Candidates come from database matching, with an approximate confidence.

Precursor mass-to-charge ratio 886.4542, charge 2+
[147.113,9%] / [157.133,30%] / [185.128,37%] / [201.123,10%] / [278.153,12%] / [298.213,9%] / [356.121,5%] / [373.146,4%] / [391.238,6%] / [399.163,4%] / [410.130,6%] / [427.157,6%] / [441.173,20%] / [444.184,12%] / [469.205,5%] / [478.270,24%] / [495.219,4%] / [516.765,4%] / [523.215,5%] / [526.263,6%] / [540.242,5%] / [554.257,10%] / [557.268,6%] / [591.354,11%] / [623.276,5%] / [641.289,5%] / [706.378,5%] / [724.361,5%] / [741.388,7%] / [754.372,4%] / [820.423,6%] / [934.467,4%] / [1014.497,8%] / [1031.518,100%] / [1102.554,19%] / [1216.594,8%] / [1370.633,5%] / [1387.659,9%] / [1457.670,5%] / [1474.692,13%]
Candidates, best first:
1. AILSGNNAPNNDISLMK (confident)
Chemical formula: C74H126N22O26S; Theoretical neutral mass: 1770.8934 Da; Share of listed intensity explained: 83%; Bond coverage: 14 of 16; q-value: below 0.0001; Order not fixed by the main ion series: A1-I2, G5-N6
Matched peaks: 147.113: y1, 157.133: a2, 185.128: b2, 201.123: int LS, 278.153: y2, 298.213: b3, 373.146: int SGNN, 391.238: y3, 441.173: int PNND, 478.270: y4, 554.257: int PNNDI, 591.354: y5, 641.289: int PNNDIS, 706.378: y6, 724.361: b8-NH3, 741.388: b8, 820.423: y7, 934.467: y8, 1014.497: y9-NH3, 1031.518: y9, 1102.554: y10, 1216.594: y11, 1370.633: y13-NH3, 1387.659: y13, 1457.670: y14-NH3, 1474.692: y14

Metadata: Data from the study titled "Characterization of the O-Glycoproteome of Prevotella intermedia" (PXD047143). Material from Prevotella intermedia ATCC 25611 = DSM 20706 was analysed. Experimental condition: strain: ATCC 25611. The protease used was trypsin. The instrument in this experiment was Orbitrap Fusion Lumos.